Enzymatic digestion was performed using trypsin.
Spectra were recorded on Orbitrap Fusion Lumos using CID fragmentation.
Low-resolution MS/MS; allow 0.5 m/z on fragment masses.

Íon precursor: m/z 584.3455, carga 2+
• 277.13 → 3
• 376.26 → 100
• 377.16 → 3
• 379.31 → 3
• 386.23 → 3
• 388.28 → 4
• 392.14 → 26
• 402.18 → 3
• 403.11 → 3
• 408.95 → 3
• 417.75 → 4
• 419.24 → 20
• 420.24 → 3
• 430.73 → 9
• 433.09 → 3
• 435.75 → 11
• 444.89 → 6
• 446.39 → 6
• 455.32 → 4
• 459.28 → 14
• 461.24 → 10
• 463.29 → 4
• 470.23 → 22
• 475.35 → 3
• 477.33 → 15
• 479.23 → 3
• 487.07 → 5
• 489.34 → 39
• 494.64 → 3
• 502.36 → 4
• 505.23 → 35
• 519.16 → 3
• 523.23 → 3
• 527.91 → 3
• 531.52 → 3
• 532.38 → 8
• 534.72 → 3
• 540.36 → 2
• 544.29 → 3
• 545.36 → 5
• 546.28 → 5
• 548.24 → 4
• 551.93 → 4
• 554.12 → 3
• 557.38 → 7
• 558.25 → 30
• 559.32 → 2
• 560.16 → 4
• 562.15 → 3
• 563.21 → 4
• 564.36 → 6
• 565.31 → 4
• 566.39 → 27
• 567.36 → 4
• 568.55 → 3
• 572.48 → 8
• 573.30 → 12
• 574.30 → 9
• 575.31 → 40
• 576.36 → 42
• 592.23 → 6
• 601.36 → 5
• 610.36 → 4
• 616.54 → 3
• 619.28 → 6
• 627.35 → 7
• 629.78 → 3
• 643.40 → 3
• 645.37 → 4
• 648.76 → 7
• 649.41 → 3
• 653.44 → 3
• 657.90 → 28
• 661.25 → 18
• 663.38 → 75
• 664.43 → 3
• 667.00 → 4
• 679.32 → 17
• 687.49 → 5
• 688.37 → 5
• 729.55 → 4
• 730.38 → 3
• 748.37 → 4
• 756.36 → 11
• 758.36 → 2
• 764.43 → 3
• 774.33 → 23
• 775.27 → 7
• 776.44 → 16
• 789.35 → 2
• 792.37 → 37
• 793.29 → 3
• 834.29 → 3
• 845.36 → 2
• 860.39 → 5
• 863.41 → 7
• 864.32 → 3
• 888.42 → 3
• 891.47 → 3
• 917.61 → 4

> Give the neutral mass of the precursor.
Neutral mass = 2 × (m/z − 1.00728) = 1166.676 Da.

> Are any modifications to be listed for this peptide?
Modified: yes (a TMT 6/10/11-plex tag on K8).

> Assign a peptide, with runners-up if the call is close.
LDYLSSLK[TMT6plex] (prob. 99%)

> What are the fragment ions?
y(1) = 376.26, y(2) = 489.34, y(3) = 576.36, y(4) = 663.38, y(5) = 776.44, y(6)^2 = 470.23, b(3) = 392.14, b(4) = 505.23, b(5) = 592.23, b(6) = 679.32, b(7) = 792.37, y(4)-H2O = 645.37, y(6)-H2O^2 = 461.24, b(6)-H2O = 661.25, b(7)-H2O = 774.33, parent-H2O^2 = 575.31, y(1) isotope = 377.16, y(4) isotope = 664.43, b(7)-H2O isotope = 775.27, b(7) isotope = 793.29

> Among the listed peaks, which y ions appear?
y1, y2, y3, y4, y5 and y6.